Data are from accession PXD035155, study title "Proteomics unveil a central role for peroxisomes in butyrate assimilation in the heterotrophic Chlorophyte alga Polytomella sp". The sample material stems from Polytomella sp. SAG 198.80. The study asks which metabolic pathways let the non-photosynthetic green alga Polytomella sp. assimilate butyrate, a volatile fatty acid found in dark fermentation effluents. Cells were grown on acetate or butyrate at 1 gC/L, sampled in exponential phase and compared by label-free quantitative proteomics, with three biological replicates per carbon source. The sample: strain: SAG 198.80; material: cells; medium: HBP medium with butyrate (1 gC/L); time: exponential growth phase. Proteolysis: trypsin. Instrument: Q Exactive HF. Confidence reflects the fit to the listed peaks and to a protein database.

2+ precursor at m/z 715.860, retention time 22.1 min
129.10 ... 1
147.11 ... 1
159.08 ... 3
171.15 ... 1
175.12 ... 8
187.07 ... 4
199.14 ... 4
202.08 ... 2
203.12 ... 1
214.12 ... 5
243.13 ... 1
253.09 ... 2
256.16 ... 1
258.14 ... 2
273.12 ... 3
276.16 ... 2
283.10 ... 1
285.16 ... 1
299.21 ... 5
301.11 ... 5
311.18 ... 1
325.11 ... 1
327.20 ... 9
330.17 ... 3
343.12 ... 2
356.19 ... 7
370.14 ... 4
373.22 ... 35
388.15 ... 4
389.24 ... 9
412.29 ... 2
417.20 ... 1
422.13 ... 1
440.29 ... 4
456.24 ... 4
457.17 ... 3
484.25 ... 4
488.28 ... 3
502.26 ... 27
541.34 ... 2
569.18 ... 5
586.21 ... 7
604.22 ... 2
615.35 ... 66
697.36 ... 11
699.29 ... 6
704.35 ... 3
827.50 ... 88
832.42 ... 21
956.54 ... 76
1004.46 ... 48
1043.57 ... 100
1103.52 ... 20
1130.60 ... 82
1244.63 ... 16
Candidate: DANSSELVLEPTR - 99%
Modified residues: none; Elemental formula: C59H99N17O24; Calculated mass: 1429.7049 Da; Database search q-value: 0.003; Source protein: Uncharacterized protein (PPAR00522_LOCUS13487, A0A6U0WT60); Position in protein: 52-64; Precursor neutral mass: 1429.705 Da; Termini: one end was not made by the enzyme
Fragment assignments:
ion	m/z
a2	159.08
y1	175.12
b2	187.07
NS internal	202.08
EL internal	243.13
a3	273.12
b3-H2O	283.10
b3	301.11
y3-NH3	356.19
b4-H2O	370.14
y3	373.22
b4	388.15
SSEL internal	417.20
b5-H2O	457.17
y4-H2O	484.25
y4	502.26
b6-H2O	586.21
b6	604.22
y5	615.35
y7	827.50
y8	956.54
y9	1043.57
y10	1130.60